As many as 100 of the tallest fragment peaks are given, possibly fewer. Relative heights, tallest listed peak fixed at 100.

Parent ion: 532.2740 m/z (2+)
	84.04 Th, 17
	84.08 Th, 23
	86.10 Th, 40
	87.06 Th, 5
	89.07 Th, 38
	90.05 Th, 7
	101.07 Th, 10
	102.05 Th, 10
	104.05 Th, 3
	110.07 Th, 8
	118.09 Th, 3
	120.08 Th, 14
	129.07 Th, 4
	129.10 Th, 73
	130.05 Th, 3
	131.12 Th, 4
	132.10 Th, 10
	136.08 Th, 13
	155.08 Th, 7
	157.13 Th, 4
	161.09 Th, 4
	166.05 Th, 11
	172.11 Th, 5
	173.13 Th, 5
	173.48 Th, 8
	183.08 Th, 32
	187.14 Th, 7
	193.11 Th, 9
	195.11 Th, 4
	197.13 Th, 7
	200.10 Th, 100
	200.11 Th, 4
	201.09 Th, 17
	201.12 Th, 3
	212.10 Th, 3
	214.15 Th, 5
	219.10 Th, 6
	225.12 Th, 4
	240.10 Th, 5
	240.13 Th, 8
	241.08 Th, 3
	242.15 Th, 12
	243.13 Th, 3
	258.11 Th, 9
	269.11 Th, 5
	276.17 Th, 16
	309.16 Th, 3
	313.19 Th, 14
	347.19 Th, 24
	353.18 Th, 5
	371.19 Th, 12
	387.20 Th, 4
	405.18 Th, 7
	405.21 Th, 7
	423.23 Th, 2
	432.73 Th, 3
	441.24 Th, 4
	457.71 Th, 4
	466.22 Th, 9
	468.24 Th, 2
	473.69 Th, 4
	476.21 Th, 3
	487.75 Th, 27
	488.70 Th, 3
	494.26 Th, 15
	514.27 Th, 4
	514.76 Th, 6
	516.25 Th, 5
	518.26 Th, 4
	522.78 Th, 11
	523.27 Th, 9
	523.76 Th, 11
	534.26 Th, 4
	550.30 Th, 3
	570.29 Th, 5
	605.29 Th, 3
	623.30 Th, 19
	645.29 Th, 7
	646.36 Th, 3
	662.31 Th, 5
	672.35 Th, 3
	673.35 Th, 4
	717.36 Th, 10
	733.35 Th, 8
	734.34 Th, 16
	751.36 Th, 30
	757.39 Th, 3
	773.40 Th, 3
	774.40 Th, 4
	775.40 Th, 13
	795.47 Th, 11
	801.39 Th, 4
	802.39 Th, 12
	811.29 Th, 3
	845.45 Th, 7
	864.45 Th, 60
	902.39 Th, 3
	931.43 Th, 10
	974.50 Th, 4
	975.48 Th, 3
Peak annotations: 90.05 (y(1) +A), 219.10 (y(2) +E), 347.19 (y(3) +K), 494.26 (y(4) +F), 623.30 (y(5) +E), 751.36 (y(6) +Q), 864.45 (y(7) +I), 432.73 (y(7)^2+), 200.10 (b(2) +AQ), 313.19 (b(3) +I), 441.24 (b(4) +Q), 570.29 (b(5) +E), 717.36 (b(6) +F), 845.45 (b(7) +K), 423.23 (b(7)^2+), 487.75 (b(8)^2+ +E), 201.09 (y(2)-H2O), 605.29 (y(5)-H2O), 733.35 (y(6)-H2O), 734.34 (y(6)-NH3), 975.48 (y(8)-NH3), 183.08 (b(2)-NH3), 172.11 (a(2)), 523.27 (p-H2O^2+), 523.76 (p-NH3^2+), 214.15 (internal-QI-CO), 240.10 (internal-QE-H2O), 242.15 (internal-QI), 258.11 (internal-QE), 276.17 (internal-FK), 353.18 (internal-IQE-H2O), 371.19 (internal-IQE), 387.20 (internal-EFK-H2O), 405.18 (internal-QEF), 405.21 (internal-EFK), 518.26 (internal-IQEF), 534.26 (internal-EFKE), 84.04 (imm E-H2O), 84.08 (imm K-NH3), 86.10 (imm L/I), 101.07 (imm Q), 102.05 (imm E), 120.08 (imm F)
Peptide call: AQIQEFKEA
Reliability: 99%
Modifications: none; Formula: C47H74N12O16; Calculated monoisotopic mass: 1062.5346 Da; Matched intensity: 61%; Bonds covered: 7 of 8; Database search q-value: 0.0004; From protein: Myosin regulatory light chain 2, atrial isoform (MYL7, Q01449); Residues: 32-40; Observed mass: 1062.533 Da; Order taken from the database: A1-Q2

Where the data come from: The sample was prepared from Homo sapiens. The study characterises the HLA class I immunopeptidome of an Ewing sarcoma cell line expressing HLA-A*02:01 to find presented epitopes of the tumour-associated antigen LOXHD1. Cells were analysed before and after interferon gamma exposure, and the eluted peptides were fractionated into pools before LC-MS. Sample conditions: run type: fraction series; strain: SK-N-MC expressing HLA-A*02:01; material: cells; health: Ewing sarcoma; treatment: interferon gamma; dose: 100 IU/mL; time: 24 h; extract: HLA class I peptides (bb7.2 immunoprecipitation); fraction: 3. Take into account that no protease digestion was applied to these peptides. These are HCD spectra acquired on Orbitrap Fusion.